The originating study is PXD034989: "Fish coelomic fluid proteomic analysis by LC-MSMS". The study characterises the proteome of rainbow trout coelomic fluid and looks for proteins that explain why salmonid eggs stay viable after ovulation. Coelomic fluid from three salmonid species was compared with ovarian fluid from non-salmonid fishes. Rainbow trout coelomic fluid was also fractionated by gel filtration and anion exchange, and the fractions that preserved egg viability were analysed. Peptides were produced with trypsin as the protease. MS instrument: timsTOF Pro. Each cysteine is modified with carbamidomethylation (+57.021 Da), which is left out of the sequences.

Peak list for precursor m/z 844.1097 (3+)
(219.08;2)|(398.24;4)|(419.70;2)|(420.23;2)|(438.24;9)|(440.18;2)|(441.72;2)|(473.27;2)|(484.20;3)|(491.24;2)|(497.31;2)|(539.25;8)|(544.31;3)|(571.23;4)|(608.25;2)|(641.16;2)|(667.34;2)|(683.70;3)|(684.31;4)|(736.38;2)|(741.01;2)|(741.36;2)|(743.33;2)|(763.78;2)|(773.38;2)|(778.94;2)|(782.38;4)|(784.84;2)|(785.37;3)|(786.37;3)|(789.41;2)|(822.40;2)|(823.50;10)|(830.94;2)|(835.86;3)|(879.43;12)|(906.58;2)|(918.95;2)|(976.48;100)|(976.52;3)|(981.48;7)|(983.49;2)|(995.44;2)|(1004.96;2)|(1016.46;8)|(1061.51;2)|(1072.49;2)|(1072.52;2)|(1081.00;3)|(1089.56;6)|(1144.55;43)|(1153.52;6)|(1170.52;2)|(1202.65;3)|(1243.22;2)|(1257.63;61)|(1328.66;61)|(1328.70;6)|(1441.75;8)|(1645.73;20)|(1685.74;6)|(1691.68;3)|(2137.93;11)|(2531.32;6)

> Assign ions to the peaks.
y4 (438.24); int. PVYL (473.27); int. PEEGA (484.20); int. PPGATD (539.25); int. PVYLA (544.31); b6 (571.23); b7 (684.31); y8 (782.38); b8 (785.37); y9 (879.43); y10 (976.48); b10 (981.48); y11 (1089.56); b11 (1144.55); y12 (1202.65); b12 (1257.63); b13 (1328.66); b14 (1441.75)

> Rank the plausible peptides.
SPEEGAITPVYLALLPPGATDPHGK
Match confidence: 98%

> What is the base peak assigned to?
The signal at m/z 976.48 corresponds to y10, namely the last 10 residues (PPGATDPHGK), charge 1+.